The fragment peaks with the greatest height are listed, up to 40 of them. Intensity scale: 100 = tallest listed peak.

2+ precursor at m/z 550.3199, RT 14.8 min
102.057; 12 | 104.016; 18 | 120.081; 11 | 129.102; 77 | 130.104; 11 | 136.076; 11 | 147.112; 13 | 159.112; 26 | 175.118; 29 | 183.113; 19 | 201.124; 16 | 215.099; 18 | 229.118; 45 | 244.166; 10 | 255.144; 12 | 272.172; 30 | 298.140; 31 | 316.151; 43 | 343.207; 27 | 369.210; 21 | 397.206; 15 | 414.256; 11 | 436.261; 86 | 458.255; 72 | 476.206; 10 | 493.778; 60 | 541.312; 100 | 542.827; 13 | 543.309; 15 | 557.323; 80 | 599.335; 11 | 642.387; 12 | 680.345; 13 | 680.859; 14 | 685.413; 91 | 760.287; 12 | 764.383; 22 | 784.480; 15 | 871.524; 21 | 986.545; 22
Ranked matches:
1. IDSVKVWPR	0.99
Mods: none
Mass error: +6.1 ppm
Cleavages seen: 8 of 8
Taxon: Bos taurus
Fragment ions: 541.312 = precursor-H2O++, 685.413 = y5, 436.261 = y7++, 557.323 = y4, 458.255 = y3, 493.778 = y8++, 229.118 = b2, 316.151 = b3, 298.140 = b3-H2O, 272.172 = y2, 175.118 = y1, 343.207 = y5++, 986.545 = y8, 871.524 = y7, 201.124 = a2, 397.206 = b4-H2O, 543.309 = b5, 784.480 = y6, 642.387 = b6, 255.144 = y2-NH3

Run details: The sample analysed here came from Homo sapiens. Conditions of this sample: strain: SH-SY5Y; material: culture medium (secretome); differentiation: retinoic acid and BDNF; dose: 100 µg/mL; medium: DMEM with 10% FBS; method: nanoLC ZenoTOF 7600 DDA. The protease used was trypsin. Fragmentation technique: HCD.